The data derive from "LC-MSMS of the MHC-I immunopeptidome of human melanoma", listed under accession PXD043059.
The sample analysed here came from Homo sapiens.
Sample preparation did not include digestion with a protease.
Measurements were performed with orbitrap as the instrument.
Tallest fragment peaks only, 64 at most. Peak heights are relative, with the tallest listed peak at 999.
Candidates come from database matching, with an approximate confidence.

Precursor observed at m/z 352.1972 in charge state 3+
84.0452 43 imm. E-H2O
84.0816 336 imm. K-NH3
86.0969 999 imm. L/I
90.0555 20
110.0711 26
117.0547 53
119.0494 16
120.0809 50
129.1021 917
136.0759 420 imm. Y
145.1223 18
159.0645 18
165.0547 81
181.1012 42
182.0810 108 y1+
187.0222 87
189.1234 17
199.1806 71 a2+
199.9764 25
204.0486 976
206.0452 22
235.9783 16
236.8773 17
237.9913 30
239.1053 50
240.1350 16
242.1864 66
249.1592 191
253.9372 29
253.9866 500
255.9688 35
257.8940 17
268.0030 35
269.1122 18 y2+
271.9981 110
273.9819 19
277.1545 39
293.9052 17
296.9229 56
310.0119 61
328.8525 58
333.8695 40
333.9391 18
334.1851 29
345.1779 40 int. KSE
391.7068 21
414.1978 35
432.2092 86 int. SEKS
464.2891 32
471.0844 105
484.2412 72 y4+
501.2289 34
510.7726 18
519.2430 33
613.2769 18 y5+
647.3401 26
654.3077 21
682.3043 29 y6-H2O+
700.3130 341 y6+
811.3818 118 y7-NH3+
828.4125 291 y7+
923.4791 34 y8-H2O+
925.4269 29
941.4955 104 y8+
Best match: LLKSEKSSY
Probability correct: 0.99
Mods: none | Error: -0.8 ppm | Matched intensity: 43% | Residues whose order the peaks leave open: K6-S7